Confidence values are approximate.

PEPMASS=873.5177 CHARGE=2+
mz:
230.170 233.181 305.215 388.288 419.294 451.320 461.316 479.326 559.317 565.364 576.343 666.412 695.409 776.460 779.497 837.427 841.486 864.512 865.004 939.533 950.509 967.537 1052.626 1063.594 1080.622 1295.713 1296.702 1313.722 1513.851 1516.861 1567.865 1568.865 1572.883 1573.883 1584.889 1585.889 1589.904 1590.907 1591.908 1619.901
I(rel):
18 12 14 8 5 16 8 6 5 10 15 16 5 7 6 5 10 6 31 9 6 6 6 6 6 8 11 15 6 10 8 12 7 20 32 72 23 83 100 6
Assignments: y1 = 451.320; y2 = 565.364; y3 = 666.412; y4 = 779.497; b1 = 461.316; b2 = 576.343; b5 = 967.537; b6 = 1080.622; b8 = 1295.713; b2-NH3 = 559.317; b4-NH3 = 837.427; b5-NH3 = 950.509; b6-NH3 = 1063.594; a6 = 1052.626; precursor-H2O++ = 864.512; precursor-NH3++ = 865.004; intact tag = 305.215
What it could be: {"(+304.21)-RDFMLITNK(+304.21)": "99%"}
Theoretical neutral mass: 1745.0155 Da | Intensity explained: 26% | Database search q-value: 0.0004 | Organism: Homo sapiens | Neutral mass: 1745.021 Da | Residues the ladder does not order: F3-L5

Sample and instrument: The biological material was derived from Homo sapiens. Thermal proteome profiling of 20 childhood B cell precursor acute lymphoblastic leukemia cell lines was used to detect functional proteoform groups from peptide melting curves and to link proteoform thermal stability to drug sensitivity. Each TMTpro 16-plex set combines eight heating temperatures (41–63 °C) of two cell lines and was deeply fractionated by HiRIEF before LC-MS/MS. Sample details: material: cells; health: childhood B cell precursor acute lymphoblastic leukemia; extract: soluble protein after heat treatment; fraction: 56. Protein cleavage by trypsin. Peptides were fragmented with HCD and the spectra were recorded on Q Exactive HF.